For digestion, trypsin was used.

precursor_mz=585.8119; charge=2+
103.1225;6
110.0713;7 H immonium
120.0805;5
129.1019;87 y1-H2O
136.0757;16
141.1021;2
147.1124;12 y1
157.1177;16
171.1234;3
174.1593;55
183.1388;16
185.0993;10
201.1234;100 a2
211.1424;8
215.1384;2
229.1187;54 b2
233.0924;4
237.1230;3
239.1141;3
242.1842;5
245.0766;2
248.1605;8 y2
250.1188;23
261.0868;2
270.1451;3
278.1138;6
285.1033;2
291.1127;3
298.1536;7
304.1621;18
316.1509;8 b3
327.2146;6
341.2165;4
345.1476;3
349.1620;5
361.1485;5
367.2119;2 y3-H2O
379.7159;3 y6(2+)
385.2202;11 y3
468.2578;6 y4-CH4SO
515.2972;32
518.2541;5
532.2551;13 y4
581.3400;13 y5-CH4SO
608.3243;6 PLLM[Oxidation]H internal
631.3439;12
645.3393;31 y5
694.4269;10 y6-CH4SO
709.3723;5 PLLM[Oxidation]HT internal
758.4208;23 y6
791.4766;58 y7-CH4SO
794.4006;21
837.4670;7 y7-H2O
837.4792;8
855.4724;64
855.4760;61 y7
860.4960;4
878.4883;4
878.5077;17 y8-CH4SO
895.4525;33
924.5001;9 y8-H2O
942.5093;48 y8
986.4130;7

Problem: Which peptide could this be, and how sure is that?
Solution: DLSPLLM[Oxidation]HTK, 99%

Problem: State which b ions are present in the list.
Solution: b2 and b3.

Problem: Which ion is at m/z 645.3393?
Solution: m/z: 645.3393 | Ion: y5 | Description: the last 5 residues (LMHTK), charge 1+